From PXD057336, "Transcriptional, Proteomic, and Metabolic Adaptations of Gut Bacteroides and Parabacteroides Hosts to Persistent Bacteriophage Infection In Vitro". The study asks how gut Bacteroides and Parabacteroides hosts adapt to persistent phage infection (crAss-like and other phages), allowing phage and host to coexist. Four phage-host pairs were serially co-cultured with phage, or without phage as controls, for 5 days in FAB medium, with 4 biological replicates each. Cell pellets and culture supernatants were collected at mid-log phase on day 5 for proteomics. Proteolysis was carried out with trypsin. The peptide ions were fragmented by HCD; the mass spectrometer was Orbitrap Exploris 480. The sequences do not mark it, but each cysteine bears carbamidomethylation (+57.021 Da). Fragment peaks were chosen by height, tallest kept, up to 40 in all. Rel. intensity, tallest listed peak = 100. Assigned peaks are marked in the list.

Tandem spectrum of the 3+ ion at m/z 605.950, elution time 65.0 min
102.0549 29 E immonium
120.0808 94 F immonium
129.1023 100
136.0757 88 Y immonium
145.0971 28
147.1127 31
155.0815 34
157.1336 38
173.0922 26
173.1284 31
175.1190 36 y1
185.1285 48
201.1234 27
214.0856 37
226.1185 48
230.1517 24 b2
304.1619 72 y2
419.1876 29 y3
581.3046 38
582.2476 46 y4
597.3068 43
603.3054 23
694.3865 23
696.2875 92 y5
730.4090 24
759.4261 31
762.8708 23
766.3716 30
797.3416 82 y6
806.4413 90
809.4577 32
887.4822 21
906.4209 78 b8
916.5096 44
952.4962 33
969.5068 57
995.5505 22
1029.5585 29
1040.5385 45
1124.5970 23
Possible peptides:
- TKLEN(deam)GFDLTNYDER | 90%
Elemental formula: C78H118N20O30
Calculated mass: 1814.8323 Da
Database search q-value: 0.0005
Neutral mass: 1814.828 Da
Residues whose order the peaks leave open: T1-K2, L3-D8